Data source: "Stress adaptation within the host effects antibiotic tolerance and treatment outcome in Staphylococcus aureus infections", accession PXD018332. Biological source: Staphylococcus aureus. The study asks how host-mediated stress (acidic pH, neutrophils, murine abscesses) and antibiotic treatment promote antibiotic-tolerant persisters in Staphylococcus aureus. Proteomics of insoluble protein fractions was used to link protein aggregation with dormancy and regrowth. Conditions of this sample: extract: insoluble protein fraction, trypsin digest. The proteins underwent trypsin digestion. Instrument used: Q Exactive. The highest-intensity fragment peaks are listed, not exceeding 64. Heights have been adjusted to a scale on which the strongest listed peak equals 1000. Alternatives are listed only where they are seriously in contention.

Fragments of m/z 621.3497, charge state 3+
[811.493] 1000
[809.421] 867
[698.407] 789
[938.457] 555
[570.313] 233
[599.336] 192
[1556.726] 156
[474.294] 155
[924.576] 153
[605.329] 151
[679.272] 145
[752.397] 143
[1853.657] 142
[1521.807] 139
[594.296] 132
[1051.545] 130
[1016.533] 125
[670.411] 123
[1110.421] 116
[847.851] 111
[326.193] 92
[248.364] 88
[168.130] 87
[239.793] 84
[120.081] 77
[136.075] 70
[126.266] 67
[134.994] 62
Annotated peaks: 474.294: y4, 605.329: y5 +M, 752.397: y6 +F, 809.421: y7 +G, 938.457: y8 +E, 1051.545: y9 +L, 599.336: b5, 698.407: b6 +V, 811.493: b7 +L, 924.576: b8 +L, 670.411: a6, 120.081: Imm-F
Top candidate: KLDEIVLLEGFMDVIK, 99%
Formula: C86H144N18O25S | Calculated mass: 1861.0271 Da | Error: +0.1 ppm | Intensity explained: 70% | Bonds covered: 8 of 15 | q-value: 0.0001 | Order taken from the database: K1-I5, D13-K16